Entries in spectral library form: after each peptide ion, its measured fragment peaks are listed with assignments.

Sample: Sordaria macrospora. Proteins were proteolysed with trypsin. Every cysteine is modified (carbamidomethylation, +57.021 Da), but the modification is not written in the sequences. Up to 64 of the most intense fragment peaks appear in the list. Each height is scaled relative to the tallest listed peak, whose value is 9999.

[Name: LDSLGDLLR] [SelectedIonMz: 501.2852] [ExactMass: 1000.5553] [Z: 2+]
#1 70.065  324
#2 72.081  359
#3 84.081  103
#4 86.097  9999 = Imm-L/I
#5 88.039  123 = Imm-D
#6 120.081  418
#7 136.076  426
#8 155.118  360
#9 157.133  442
#10 158.093  105 = y1-17
#11 166.086  132
#12 173.128  1608
#13 175.119  1576 = y1
#14 183.113  2319
#15 201.123  4375 = a2
#16 203.066  321 = internal DS
#17 211.109  107 = b2-18
#18 229.118  4587 = b2
#19 240.135  119
#20 249.160  319
#21 270.144  467
#22 271.176  251 = y2-17
#23 286.141  346 = internal LGD
#24 288.203  298 = y2
#25 297.155  289
#26 298.140  1955 = b3-18
#27 301.841  121
#28 316.150  2013 = b3
#29 344.165  110
#30 355.160  142
#31 365.220  127
#32 373.170  135 = internal DSLG
#33 383.228  1122
#34 384.261  120 = y3-17
#35 399.224  101 = internal LGDL
#36 401.287  2754 = y3
#37 516.315  850 = y4
#38 556.305  156 = y5-17
#39 573.335  9867 = y5
#40 686.418  2256 = y6
#41 755.439  121 = y7-18
#42 773.451  7729 = y7
#43 870.465  817 = y8-18
#44 888.481  3318 = y8
#45 898.458  135
#46 946.468  106
Assignment confidence: 0.99

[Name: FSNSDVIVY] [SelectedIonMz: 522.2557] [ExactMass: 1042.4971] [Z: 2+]
#1 84.081  261
#2 86.097  6342 = Imm-L/I
#3 87.055  245 = Imm-N
#4 116.071  767
#5 119.049  294
#6 120.081  1661 = Imm-F
#7 123.044  407
#8 129.102  378
#9 130.086  256
#10 136.075  5063 = Imm-Y
#11 147.044  417
#12 147.113  495
#13 159.092  242
#14 165.055  4838
#15 182.081  9999 = y1
#16 185.165  649 = internal VI-28
#17 187.108  330
#18 202.083  709 = internal SN
#19 207.112  217 = a2
#20 213.159  993 = internal VI
#21 215.139  329
#22 219.149  300
#23 233.165  216
#24 235.108  347 = b2
#25 243.134  387
#26 281.149  2863 = y2
#27 301.788  241
#28 302.135  581 = internal SDV
#29 317.109  563 = internal NSD
#30 328.186  238 = internal DVI
#31 349.153  236 = b3
#32 386.130  450
#33 387.114  435
#34 399.148  189
#35 404.140  1056 = internal SNSD
#36 415.220  206 = internal SDVI
#37 416.177  509 = internal NSDV
#38 418.171  194 = b4-18
#39 436.184  478 = b4
#40 468.172  543
#41 485.199  740
#42 486.184  281
#43 488.175  410
#44 503.211  700
#45 516.172  436
#46 533.198  651 = b5-18
#47 551.210  1471 = b5
#48 556.285  457
#49 581.255  210
#50 587.245  273
#51 598.282  251
#52 599.263  412
#53 605.261  795
#54 615.242  801
#55 616.294  259
#56 622.283  455 = a6
#57 632.264  859 = b6-18
#58 633.252  1001 = b6-17
#59 650.274  1742 = b6
#60 718.336  239
#61 728.321  190
#62 746.330  256 = b7-17
#63 763.362  398 = b7
#64 801.478  227
Assignment confidence: 0.99

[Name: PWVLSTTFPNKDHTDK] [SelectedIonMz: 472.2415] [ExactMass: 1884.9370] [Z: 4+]
#1 130.086  854 = y1-17
#2 147.113  1129 = y1
#3 159.091  842 = Imm-W
#4 167.082  600
#5 184.108  396 = internal PN-28
#6 185.164  476
#7 212.103  798 = internal PN
#8 221.129  2070 = internal TF-28
#9 226.118  452
#10 241.133  240
#11 249.123  232 = internal TF
#12 254.114  251
#13 256.144  1582 = a2
#14 258.160  539
#15 262.139  875 = y2
#16 284.139  4157 = b2
#17 318.826  336 = y8^3
#18 319.160  494
#19 336.134  538
#20 340.200  197 = internal PNK
#21 354.141  348 = internal DHT
#22 363.187  790 = y3
#23 383.207  5175 = b3
#24 455.223  663 = internal PNKD
#25 459.725  214
#26 460.218  311 = internal TFPN
#27 468.302  231
#28 478.236  1195
#29 482.234  874 = y4-18
#30 496.291  1948 = b4
#31 500.245  1738 = y4
#32 542.767  214
#33 551.770  461
#34 559.319  408
#35 565.308  438 = b5-18
#36 571.299  446
#37 583.323  631 = b5
#38 592.283  397 = internal PNKDH
#39 597.263  580 = y5-18
#40 602.293  199
#41 608.315  198
#42 615.275  1584 = y5
#43 648.344  678
#44 658.388  442
#45 666.358  440 = b6-18
#46 693.324  216
#47 711.310  278
#48 721.401  747
#49 725.360  521 = y6-18
#50 743.367  1258 = y6
#51 749.397  1610
#52 767.408  1168 = b7-18
#53 790.340  311
#54 808.355  1354
#55 826.364  579
#56 839.397  651 = y7-18
#57 840.392  728
#58 857.411  2959 = y7
#59 868.373  659
#60 868.478  228
#61 936.443  3042
#62 937.434  1955 = y8-17
#63 954.465  9999 = y8
#64 1101.529  1676 = y9
Assignment confidence: 0.99

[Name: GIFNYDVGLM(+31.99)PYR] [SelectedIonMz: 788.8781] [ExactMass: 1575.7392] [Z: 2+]
#1 120.081  5327 = Imm-F
#2 129.102  126
#3 136.075  644 = Imm-Y
#4 143.118  2403 = a2
#5 171.112  996 = b2
#6 175.119  815 = y1
#7 196.538  446
#8 217.097  492
#9 240.134  177
#10 244.164  113
#11 245.091  369
#12 250.118  494 = internal NY-28
#13 261.158  145 = internal IF
#14 262.118  2602 = internal FN
#15 273.160  396
#16 278.113  676 = internal NY
#17 279.098  124 = internal YD
#18 289.154  124
#19 300.168  126 = b3-18
#20 318.180  499 = b3
#21 335.134  152
#22 338.181  114 = y2
#23 375.201  110 = internal IFN
#24 380.160  313
#25 387.203  704
#26 393.141  274 = internal NYD
#27 403.197  160
#28 415.194  295 = b4-17
#29 418.206  934 = y3-17
#30 425.181  320 = internal FNY
#31 432.222  135 = b4
#32 435.234  2428 = y3
#33 451.192  197
#34 465.176  229
#35 467.240  480
#36 523.181  707
#37 540.205  663 = internal FNYD
#38 550.266  658
#39 567.291  117 = a5
#40 578.261  380 = b5-17
#41 581.251  196
#42 595.284  437 = b5
#43 598.265  1926 = y4
#44 647.282  220
#45 682.311  117
#46 693.286  387 = b6-17
#47 711.346  1340 = y5
#48 768.370  9999 = y6
#49 809.379  143 = b7
#50 867.438  6269 = y7
#51 964.471  151
#52 965.427  160
#53 982.464  7455 = y8
#54 992.201  111
#55 1145.528  4729 = y9
#56 1155.520  186
#57 1242.549  429 = y10-17
#58 1259.577  3371 = y10
#59 1270.531  140
#60 1389.597  524
#61 1406.646  1361 = y11
#62 1417.597  194
Assignment confidence: 0.90

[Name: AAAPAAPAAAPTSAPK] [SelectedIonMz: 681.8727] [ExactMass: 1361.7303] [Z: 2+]
#1 115.087  269 = a2
#2 141.102  700 = internal AP-28
#3 143.082  644 = b2
#4 169.097  2348 = internal AP
#5 186.123  340 = a3
#6 214.119  409 = b3
#7 240.134  3313 = internal AAP
#8 244.166  513 = y2
#9 257.162  207
#10 283.176  454 = a4
#11 285.156  211
#12 311.171  1754 = b4
#13 337.186  307 = internal PAAP
#14 354.215  469 = a5
#15 382.208  1662 = b5
#16 408.223  462 = internal PAAPA
#17 425.250  624 = a6
#18 451.230  160
#19 453.247  1133 = b6
#20 455.753  933 = y10^2
#21 479.260  112 = internal PAAPAA
#22 491.267  443 = y11^2
#23 550.300  260 = b7
#24 575.318  588 = y13^2
#25 596.301  248
#26 600.335  1559 = y6
#27 649.327  298
#28 667.342  1039
#29 671.376  655 = y7
#30 742.410  749 = y8
#31 813.442  608 = y9
#32 892.485  111 = y10-18
#33 910.498  9999 = y10
#34 981.535  1335 = y11
#35 1052.566  640 = y12
#36 1149.630  677 = y13
Assignment confidence: 0.99

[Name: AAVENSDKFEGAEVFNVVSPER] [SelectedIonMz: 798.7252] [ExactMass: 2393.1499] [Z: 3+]
#1 175.119  1143 = y1
#2 186.124  316 = internal NV-28
#3 197.129  756
#4 201.087  202 = internal AE
#5 214.118  248 = internal NV
#6 229.118  753 = internal VE
#7 242.150  981 = b3
#8 258.110  437 = internal EGA
#9 262.119  1169 = internal FN
#10 361.186  683 = internal VFN
#11 371.191  480 = b4
#12 384.190  635 = y3-17
#13 401.215  2208 = y3
#14 405.174  164 = internal FEGA
#15 471.220  440 = y4-17
#16 485.234  184 = b5
#17 488.246  6362 = y4
#18 555.243  189 = b6-17
#19 574.255  157
#20 587.315  9999 = y5
#21 597.292  157
#22 610.786  150
#23 662.317  174
#24 666.302  156 = b13-17^2
#25 675.308  452
#26 686.384  2759 = y6
#27 724.334  158 = b14^2
#28 783.396  502 = y7-17
#29 800.426  7182 = y7
#30 811.393  467
#31 815.386  318 = b8
#32 864.372  162
#33 930.463  1159 = y8-17
#34 944.437  210 = b9-18
#35 947.492  7582 = y8
#36 949.487  244
#37 950.418  184
#38 958.462  363
#39 959.450  233
#40 962.447  820 = b9
#41 978.413  960
#42 1046.568  1733 = y9
#43 1074.470  184 = b10-17
#44 1077.491  554
#45 1078.477  163
#46 1090.451  151
#47 1091.505  1709 = b10
#48 1107.458  295
#49 1108.461  335
#50 1148.510  679 = b11
#51 1158.597  182 = y10-17
#52 1175.592  878 = y10
#53 1202.513  300 = b12-17
#54 1206.514  550
#55 1219.541  1110 = b12
#56 1303.654  613 = y12
#57 1331.577  242 = b13-17
#58 1348.598  3921 = b13
#59 1350.584  181
#60 1430.629  254 = b14-17
#61 1433.692  217
#62 1447.647  981 = b14
#63 1580.760  169
#64 1807.845  367 = b17
Assignment confidence: 0.99